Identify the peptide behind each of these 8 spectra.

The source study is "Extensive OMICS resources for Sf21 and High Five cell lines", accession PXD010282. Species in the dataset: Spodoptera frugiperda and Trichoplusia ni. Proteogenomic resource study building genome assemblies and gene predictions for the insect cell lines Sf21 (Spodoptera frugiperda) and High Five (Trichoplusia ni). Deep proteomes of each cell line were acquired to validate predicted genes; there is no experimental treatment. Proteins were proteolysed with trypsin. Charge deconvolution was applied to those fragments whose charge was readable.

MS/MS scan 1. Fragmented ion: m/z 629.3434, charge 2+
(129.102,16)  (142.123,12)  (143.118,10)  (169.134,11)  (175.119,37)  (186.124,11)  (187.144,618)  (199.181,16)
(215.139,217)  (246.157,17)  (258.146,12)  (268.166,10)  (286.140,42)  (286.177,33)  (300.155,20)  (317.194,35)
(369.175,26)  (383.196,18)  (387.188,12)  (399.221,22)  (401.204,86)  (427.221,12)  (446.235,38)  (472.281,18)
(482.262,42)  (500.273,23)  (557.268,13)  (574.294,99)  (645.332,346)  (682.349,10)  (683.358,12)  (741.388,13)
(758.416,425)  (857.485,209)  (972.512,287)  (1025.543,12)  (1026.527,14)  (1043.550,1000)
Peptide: TIADVLAQEAAR (0.99)
Modifications: none; Elemental formula: C53H92N16O19
Ion assignments:
(129.102,16) [n/a]  (142.123,12) [n/a]  (143.118,10) [n/a]  (169.134,11) [n/a]  (175.119,37) [y1]  (186.124,11) [n/a]  (187.144,618) [a2]  (199.181,16) [n/a]
(215.139,217) [b2]  (246.157,17) [y2]  (258.146,12) [n/a]  (268.166,10) [b3-18]  (286.140,42) [internal ADV]  (286.177,33) [b3]  (300.155,20) [internal IAD]  (317.194,35) [y3]
(369.175,26) [n/a]  (383.196,18) [b4-18]  (387.188,12) [n/a]  (399.221,22) [n/a]  (401.204,86) [b4]  (427.221,12) [n/a]  (446.235,38) [y4]  (472.281,18) [a5]
(482.262,42) [b5-18]  (500.273,23) [b5]  (557.268,13) [y5-17]  (574.294,99) [y5]  (645.332,346) [y6]  (682.349,10) [n/a]  (683.358,12) [n/a]  (741.388,13) [y7-17]
(758.416,425) [y7]  (857.485,209) [y8]  (972.512,287) [y9]  (1025.543,12) [y10-18]  (1026.527,14) [y10-17]  (1043.550,1000) [y10]

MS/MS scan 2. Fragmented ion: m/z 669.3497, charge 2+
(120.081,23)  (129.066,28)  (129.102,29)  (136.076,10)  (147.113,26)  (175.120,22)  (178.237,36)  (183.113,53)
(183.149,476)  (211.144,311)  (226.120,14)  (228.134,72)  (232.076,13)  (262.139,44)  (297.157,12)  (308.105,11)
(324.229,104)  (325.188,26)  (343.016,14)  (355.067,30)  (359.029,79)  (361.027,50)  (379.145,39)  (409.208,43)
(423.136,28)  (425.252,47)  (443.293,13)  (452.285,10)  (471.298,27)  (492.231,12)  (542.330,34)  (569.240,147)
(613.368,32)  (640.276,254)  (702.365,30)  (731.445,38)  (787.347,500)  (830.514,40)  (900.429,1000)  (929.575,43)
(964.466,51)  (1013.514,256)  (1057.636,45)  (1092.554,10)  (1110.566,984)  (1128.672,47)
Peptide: GAVPILFAC[+57.0215]FDK (0.99)
Modifications: carbamidomethylation on C9; Elemental formula: C63H96N14O16S
Ion assignments:
(120.081,23) [imm(F)]  (129.066,28) [b2]  (129.102,29) [y1-18]  (136.076,10) [n/a]  (147.113,26) [y1]  (175.120,22) [n/a]  (178.237,36) [n/a]  (183.113,53) [n/a]
(183.149,476) [internal PI-28]  (211.144,311) [internal PI]  (226.120,14) [n/a]  (228.134,72) [b3]  (232.076,13) [internal AC[+57.0215]]  (262.139,44) [y2]  (297.157,12) [n/a]  (308.105,11) [internal C[+57.0215]F]
(324.229,104) [internal PIL]  (325.188,26) [b4]  (343.016,14) [n/a]  (355.067,30) [n/a]  (359.029,79) [n/a]  (361.027,50) [n/a]  (379.145,39) [internal FAC[+57.0215]]  (409.208,43) [y3]
(423.136,28) [internal C[+57.0215]FD]  (425.252,47) [n/a]  (443.293,13) [n/a]  (452.285,10) [n/a]  (471.298,27) [internal PILF]  (492.231,12) [internal LFAC[+57.0215]]  (542.330,34) [n/a]  (569.240,147) [y4]
(613.368,32) [n/a]  (640.276,254) [y5]  (702.365,30) [internal PILFAC[+57.0215]]  (731.445,38) [n/a]  (787.347,500) [y6]  (830.514,40) [n/a]  (900.429,1000) [y7]  (929.575,43) [n/a]
(964.466,51) [n/a]  (1013.514,256) [y8]  (1057.636,45) [n/a]  (1092.554,10) [y9-18]  (1110.566,984) [y9]  (1128.672,47) [n/a]

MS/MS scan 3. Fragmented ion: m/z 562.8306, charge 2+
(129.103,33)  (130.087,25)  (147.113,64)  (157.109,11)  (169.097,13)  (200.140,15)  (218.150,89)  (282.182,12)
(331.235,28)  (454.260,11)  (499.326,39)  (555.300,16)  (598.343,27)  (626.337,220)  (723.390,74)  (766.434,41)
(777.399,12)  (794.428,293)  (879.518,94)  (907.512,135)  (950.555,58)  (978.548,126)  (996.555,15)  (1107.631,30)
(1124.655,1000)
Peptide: RQAAAGAPALAK (0.99)
Modifications: none; Elemental formula: C48H85N17O14
Ion assignments:
(129.103,33) [y1-18]  (130.087,25) [y1-17]  (147.113,64) [y1]  (157.109,11) [n/a]  (169.097,13) [internal AP]  (200.140,15) [y2-18]  (218.150,89) [y2]  (282.182,12) [internal PAL]
(331.235,28) [y3]  (454.260,11) [b10(2+)]  (499.326,39) [y5]  (555.300,16) [b6]  (598.343,27) [a7]  (626.337,220) [b7]  (723.390,74) [b8]  (766.434,41) [a9]
(777.399,12) [b9-17]  (794.428,293) [b9]  (879.518,94) [a10]  (907.512,135) [b10]  (950.555,58) [a11]  (978.548,126) [b11]  (996.555,15) [n/a]  (1107.631,30) [n/a]
(1124.655,1000) [precursor]

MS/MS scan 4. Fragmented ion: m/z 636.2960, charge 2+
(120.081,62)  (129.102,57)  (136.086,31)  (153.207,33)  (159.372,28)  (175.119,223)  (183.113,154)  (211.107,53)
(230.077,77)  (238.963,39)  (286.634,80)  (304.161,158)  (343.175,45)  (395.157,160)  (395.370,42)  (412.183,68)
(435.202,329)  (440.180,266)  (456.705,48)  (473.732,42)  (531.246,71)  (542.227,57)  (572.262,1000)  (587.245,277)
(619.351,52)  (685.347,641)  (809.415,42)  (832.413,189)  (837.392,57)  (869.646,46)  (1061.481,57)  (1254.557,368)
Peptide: [-17.0265]-QVDNFLHMER (0.99)
Modifications: cyclisation to pyroglutamate on the N-terminus; Elemental formula: C55H82N16O17S
Ion assignments:
(120.081,62) [imm(F)]  (129.102,57) [n/a]  (136.086,31) [n/a]  (153.207,33) [n/a]  (159.372,28) [n/a]  (175.119,223) [y1]  (183.113,154) [a2]  (211.107,53) [b2]
(230.077,77) [internal DN]  (238.963,39) [n/a]  (286.634,80) [n/a]  (304.161,158) [y2]  (343.175,45) [y5(2+)]  (395.157,160) [n/a]  (395.370,42) [n/a]  (412.183,68) [a4]
(435.202,329) [y3]  (440.180,266) [b4]  (456.705,48) [n/a]  (473.732,42) [y7(2+)]  (531.246,71) [y8(2+)]  (542.227,57) [n/a]  (572.262,1000) [y4]  (587.245,277) [b5]
(619.351,52) [n/a]  (685.347,641) [y5]  (809.415,42) [n/a]  (832.413,189) [y6]  (837.392,57) [b7]  (869.646,46) [n/a]  (1061.481,57) [y8]  (1254.557,368) [n/a]

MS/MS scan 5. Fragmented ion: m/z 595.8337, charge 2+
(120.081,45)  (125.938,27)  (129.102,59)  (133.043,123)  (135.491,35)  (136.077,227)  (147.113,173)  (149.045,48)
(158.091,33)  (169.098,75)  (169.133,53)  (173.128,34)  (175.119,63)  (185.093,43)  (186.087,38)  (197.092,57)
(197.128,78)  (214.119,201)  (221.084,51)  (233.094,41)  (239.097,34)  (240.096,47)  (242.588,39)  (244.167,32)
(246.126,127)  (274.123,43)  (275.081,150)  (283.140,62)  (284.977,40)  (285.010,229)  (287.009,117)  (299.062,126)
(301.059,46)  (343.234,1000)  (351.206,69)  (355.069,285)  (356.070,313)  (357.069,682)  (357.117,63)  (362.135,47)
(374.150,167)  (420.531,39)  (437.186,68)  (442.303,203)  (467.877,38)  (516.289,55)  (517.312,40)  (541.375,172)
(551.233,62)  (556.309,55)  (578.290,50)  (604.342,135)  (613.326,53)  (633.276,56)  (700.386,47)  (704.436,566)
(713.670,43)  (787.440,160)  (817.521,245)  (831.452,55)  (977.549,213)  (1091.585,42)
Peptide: VNC[+57.0215]LYVVPVK (0.99)
Modifications: carbamidomethylation on C3; Elemental formula: C55H91N13O14S
Ion assignments:
(120.081,45) [n/a]  (125.938,27) [n/a]  (129.102,59) [y1-18]  (133.043,123) [imm(C(cam))]  (135.491,35) [n/a]  (136.077,227) [imm(Y)]  (147.113,173) [y1]  (149.045,48) [n/a]
(158.091,33) [n/a]  (169.098,75) [n/a]  (169.133,53) [internal VP-28]  (173.128,34) [n/a]  (175.119,63) [n/a]  (185.093,43) [n/a]  (186.087,38) [n/a]  (197.092,57) [b2-17]
(197.128,78) [internal VP]  (214.119,201) [b2]  (221.084,51) [n/a]  (233.094,41) [n/a]  (239.097,34) [n/a]  (240.096,47) [n/a]  (242.588,39) [n/a]  (244.167,32) [n/a]
(246.126,127) [internal C[+57.0215]L-28]  (274.123,43) [internal C[+57.0215]L]  (275.081,150) [internal NC[+57.0215]]  (283.140,62) [n/a]  (284.977,40) [n/a]  (285.010,229) [n/a]  (287.009,117) [n/a]  (299.062,126) [n/a]
(301.059,46) [n/a]  (343.234,1000) [y3]  (351.206,69) [n/a]  (355.069,285) [n/a]  (356.070,313) [n/a]  (357.069,682) [n/a]  (357.117,63) [n/a]  (362.135,47) [n/a]
(374.150,167) [b3]  (420.531,39) [n/a]  (437.186,68) [internal C[+57.0215]LY]  (442.303,203) [y4]  (467.877,38) [n/a]  (516.289,55) [n/a]  (517.312,40) [n/a]  (541.375,172) [y5]
(551.233,62) [internal NC[+57.0215]LY]  (556.309,55) [n/a]  (578.290,50) [n/a]  (604.342,135) [n/a]  (613.326,53) [n/a]  (633.276,56) [b5-17]  (700.386,47) [n/a]  (704.436,566) [y6]
(713.670,43) [n/a]  (787.440,160) [n/a]  (817.521,245) [y7]  (831.452,55) [n/a]  (977.549,213) [y8]  (1091.585,42) [y9]

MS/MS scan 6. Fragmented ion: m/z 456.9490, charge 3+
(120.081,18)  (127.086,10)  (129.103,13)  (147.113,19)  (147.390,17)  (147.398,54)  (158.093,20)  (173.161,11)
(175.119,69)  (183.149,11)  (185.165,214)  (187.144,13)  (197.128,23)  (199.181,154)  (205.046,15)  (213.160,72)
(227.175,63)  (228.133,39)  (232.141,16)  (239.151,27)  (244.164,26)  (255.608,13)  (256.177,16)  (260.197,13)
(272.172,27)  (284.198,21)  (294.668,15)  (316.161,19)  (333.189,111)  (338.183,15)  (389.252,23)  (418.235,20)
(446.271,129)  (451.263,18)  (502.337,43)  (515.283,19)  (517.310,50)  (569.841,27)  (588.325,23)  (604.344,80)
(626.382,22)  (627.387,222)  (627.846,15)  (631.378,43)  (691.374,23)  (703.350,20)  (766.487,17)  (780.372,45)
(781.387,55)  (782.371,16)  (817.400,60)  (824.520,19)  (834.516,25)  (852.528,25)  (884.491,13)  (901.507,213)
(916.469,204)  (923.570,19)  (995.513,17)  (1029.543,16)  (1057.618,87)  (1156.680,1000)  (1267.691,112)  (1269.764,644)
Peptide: VLVRPLSSALTGR (0.99)
Modifications: none; Elemental formula: C60H109N19O17
Ion assignments:
(120.081,18) [n/a]  (127.086,10) [n/a]  (129.103,13) [n/a]  (147.113,19) [n/a]  (147.390,17) [n/a]  (147.398,54) [n/a]  (158.093,20) [y1-17]  (173.161,11) [n/a]
(175.119,69) [y1]  (183.149,11) [n/a]  (185.165,214) [a2]  (187.144,13) [n/a]  (197.128,23) [n/a]  (199.181,154) [n/a]  (205.046,15) [n/a]  (213.160,72) [b2]
(227.175,63) [n/a]  (228.133,39) [n/a]  (232.141,16) [y2]  (239.151,27) [n/a]  (244.164,26) [n/a]  (255.608,13) [n/a]  (256.177,16) [internal VR]  (260.197,13) [n/a]
(272.172,27) [n/a]  (284.198,21) [n/a]  (294.668,15) [n/a]  (316.161,19) [y3-17]  (333.189,111) [y3]  (338.183,15) [n/a]  (389.252,23) [n/a]  (418.235,20) [n/a]
(446.271,129) [y4]  (451.263,18) [y9(2+)]  (502.337,43) [n/a]  (515.283,19) [n/a]  (517.310,50) [y5]  (569.841,27) [y11-18(2+)]  (588.325,23) [n/a]  (604.344,80) [y6]
(626.382,22) [y12-18(2+)]  (627.387,222) [n/a]  (627.846,15) [n/a]  (631.378,43) [n/a]  (691.374,23) [y7]  (703.350,20) [n/a]  (766.487,17) [n/a]  (780.372,45) [n/a]
(781.387,55) [n/a]  (782.371,16) [n/a]  (817.400,60) [n/a]  (824.520,19) [n/a]  (834.516,25) [b8-18]  (852.528,25) [b8]  (884.491,13) [y9-17]  (901.507,213) [y9]
(916.469,204) [n/a]  (923.570,19) [b9]  (995.513,17) [n/a]  (1029.543,16) [n/a]  (1057.618,87) [y10]  (1156.680,1000) [y11]  (1267.691,112) [n/a]  (1269.764,644) [y12]

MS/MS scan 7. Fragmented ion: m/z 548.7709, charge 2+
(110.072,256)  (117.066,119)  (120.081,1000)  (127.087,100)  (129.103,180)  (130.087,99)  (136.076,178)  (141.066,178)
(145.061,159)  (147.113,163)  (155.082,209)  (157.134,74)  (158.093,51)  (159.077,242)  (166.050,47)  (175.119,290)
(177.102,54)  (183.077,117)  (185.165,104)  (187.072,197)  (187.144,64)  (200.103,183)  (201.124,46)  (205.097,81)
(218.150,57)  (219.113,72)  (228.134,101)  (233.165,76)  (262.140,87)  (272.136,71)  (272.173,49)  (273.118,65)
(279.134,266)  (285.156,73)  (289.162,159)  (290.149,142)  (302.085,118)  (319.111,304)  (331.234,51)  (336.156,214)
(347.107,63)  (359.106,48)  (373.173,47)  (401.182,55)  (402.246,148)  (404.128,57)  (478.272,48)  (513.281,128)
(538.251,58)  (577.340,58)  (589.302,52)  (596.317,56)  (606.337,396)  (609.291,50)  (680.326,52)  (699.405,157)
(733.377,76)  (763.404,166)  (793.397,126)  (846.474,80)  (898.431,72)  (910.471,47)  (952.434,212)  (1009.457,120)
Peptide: GEFGEVM[+15.9949]LAK (0.99)
Modifications: oxidation on M7; Elemental formula: C48H77N11O16S
Ion assignments:
(110.072,256) [n/a]  (117.066,119) [n/a]  (120.081,1000) [imm(F)]  (127.087,100) [n/a]  (129.103,180) [y1-18]  (130.087,99) [y1-17]  (136.076,178) [n/a]  (141.066,178) [n/a]
(145.061,159) [n/a]  (147.113,163) [y1]  (155.082,209) [n/a]  (157.134,74) [n/a]  (158.093,51) [n/a]  (159.077,242) [a2]  (166.050,47) [n/a]  (175.119,290) [n/a]
(177.102,54) [n/a]  (183.077,117) [n/a]  (185.165,104) [n/a]  (187.072,197) [b2]  (187.144,64) [n/a]  (200.103,183) [n/a]  (201.124,46) [y2-17]  (205.097,81) [n/a]
(218.150,57) [y2]  (219.113,72) [n/a]  (228.134,101) [n/a]  (233.165,76) [n/a]  (262.140,87) [n/a]  (272.136,71) [n/a]  (272.173,49) [n/a]  (273.118,65) [n/a]
(279.134,266) [n/a]  (285.156,73) [n/a]  (289.162,159) [n/a]  (290.149,142) [n/a]  (302.085,118) [n/a]  (319.111,304) [n/a]  (331.234,51) [y3]  (336.156,214) [n/a]
(347.107,63) [n/a]  (359.106,48) [n/a]  (373.173,47) [n/a]  (401.182,55) [n/a]  (402.246,148) [n/a]  (404.128,57) [n/a]  (478.272,48) [y4]  (513.281,128) [n/a]
(538.251,58) [n/a]  (577.340,58) [y5]  (589.302,52) [n/a]  (596.317,56) [n/a]  (606.337,396) [n/a]  (609.291,50) [n/a]  (680.326,52) [n/a]  (699.405,157) [y7-64]
(733.377,76) [n/a]  (763.404,166) [y7]  (793.397,126) [n/a]  (846.474,80) [y8-64]  (898.431,72) [n/a]  (910.471,47) [y8]  (952.434,212) [n/a]  (1009.457,120) [n/a]

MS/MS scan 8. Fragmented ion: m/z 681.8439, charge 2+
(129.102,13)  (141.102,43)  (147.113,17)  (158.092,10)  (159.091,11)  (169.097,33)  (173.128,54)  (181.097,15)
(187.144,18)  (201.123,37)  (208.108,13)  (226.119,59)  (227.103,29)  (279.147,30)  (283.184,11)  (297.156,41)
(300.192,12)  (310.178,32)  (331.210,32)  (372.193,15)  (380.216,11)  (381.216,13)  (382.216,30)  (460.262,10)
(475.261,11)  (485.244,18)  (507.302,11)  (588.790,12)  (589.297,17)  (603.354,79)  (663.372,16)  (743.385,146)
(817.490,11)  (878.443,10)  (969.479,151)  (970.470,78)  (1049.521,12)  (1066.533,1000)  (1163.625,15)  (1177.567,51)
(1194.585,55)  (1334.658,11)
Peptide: APQPPEPWEGVR (0.90)
Modifications: none; Elemental formula: C62H91N17O18
Ion assignments:
(129.102,13) [n/a]  (141.102,43) [a2]  (147.113,17) [n/a]  (158.092,10) [y1-17]  (159.091,11) [imm(W)]  (169.097,33) [b2]  (173.128,54) [n/a]  (181.097,15) [n/a]
(187.144,18) [n/a]  (201.123,37) [n/a]  (208.108,13) [n/a]  (226.119,59) [internal PQ]  (227.103,29) [internal PE]  (279.147,30) [b3-18]  (283.184,11) [n/a]  (297.156,41) [b3]
(300.192,12) [n/a]  (310.178,32) [n/a]  (331.210,32) [y3]  (372.193,15) [y6(2+)]  (380.216,11) [n/a]  (381.216,13) [n/a]  (382.216,30) [n/a]  (460.262,10) [n/a]
(475.261,11) [n/a]  (485.244,18) [y8(2+)]  (507.302,11) [n/a]  (588.790,12) [y10-18(2+)]  (589.297,17) [y10-18(2+)+i]  (603.354,79) [n/a]  (663.372,16) [n/a]  (743.385,146) [y6]
(817.490,11) [n/a]  (878.443,10) [n/a]  (969.479,151) [y8]  (970.470,78) [n/a]  (1049.521,12) [n/a]  (1066.533,1000) [y9]  (1163.625,15) [n/a]  (1177.567,51) [y10-17]
(1194.585,55) [y10]  (1334.658,11) [n/a]